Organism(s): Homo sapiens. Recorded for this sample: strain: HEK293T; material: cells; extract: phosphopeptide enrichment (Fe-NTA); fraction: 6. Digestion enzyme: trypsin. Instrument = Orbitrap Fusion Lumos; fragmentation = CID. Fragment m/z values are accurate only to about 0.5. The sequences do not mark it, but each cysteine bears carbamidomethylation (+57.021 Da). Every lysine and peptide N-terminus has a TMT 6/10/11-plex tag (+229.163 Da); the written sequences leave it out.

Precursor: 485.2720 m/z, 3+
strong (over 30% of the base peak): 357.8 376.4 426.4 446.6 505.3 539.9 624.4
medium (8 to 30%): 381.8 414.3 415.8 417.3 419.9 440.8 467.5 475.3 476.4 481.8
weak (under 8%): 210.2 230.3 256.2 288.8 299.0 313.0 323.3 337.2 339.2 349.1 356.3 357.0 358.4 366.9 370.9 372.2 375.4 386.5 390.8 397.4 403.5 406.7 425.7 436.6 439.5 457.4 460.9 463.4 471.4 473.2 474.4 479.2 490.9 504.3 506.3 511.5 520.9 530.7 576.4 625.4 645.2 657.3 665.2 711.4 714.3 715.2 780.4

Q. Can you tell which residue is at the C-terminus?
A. K (lysine).

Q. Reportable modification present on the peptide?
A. The answer is yes: phosphorylation on S6.

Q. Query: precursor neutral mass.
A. First m/z − 1.00728, then × 3: 1452.794 Da.

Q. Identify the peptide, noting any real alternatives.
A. ALPLSS[Phospho]AEK (98%)

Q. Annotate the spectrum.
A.
b7-H3PO4^2 426.4
y2 505.3
y1 376.4
b8^2 539.9
b4 624.4
b2 414.3
y5^2 415.8
b7^2 475.3
y2 isotope 506.3
b8-H3PO4^2 490.9
b6-H3PO4^2 390.8
y5-H3PO4^2 366.9
b4 isotope 625.4
b5 711.4
y4-H3PO4^2 323.3
y4^2 372.2
b5^2 356.3
y3 576.4
y7^2 520.9